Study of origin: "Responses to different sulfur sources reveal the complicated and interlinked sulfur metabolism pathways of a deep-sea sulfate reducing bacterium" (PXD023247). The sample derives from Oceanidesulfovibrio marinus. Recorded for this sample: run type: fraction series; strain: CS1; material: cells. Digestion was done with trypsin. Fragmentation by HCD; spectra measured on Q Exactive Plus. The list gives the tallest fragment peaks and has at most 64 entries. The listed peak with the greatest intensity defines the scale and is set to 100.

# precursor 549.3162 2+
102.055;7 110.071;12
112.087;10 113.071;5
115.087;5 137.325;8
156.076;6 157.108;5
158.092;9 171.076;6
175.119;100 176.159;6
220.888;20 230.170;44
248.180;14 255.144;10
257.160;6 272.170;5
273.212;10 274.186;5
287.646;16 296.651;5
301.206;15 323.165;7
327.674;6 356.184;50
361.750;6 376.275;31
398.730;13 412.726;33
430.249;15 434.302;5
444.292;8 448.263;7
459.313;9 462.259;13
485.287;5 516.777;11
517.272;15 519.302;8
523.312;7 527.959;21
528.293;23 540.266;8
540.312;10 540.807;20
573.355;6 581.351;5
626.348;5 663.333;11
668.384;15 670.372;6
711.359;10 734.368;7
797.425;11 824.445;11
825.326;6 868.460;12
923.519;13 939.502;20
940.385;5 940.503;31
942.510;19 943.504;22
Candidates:
  [TMT6plex]-AESHGLVR	99%
Mods: a TMT 6/10/11-plex tag on the N-terminus; Elemental formula: C44[13C]4H81N14[15N]O14; Monoisotopic mass: 1096.6192 Da; Error: -1.2 ppm; Matched intensity: 50%; Cleavages seen: 7 of 7; Residues whose order the peaks leave open: none
What each peak is: 102.06: imm(E), 110.07: imm(H), 112.09: imm(R-17), 157.11: y1-18, 158.09: y1-17, 175.12: y1, 230.17: intact tag, 257.16: y2-17, 273.21: a1, 274.19: y2, 301.21: b1, 327.67: b4^2+, 356.18: b5^2+, 412.73: b6^2+, 430.25: b2, 444.29: y4, 462.26: b7^2+, 540.31: precursor-18^2+, 540.81: precursor-17^2+, 581.35: y5, 668.38: y6, 711.36: b5, 797.43: y7, 824.45: b6, 923.52: b7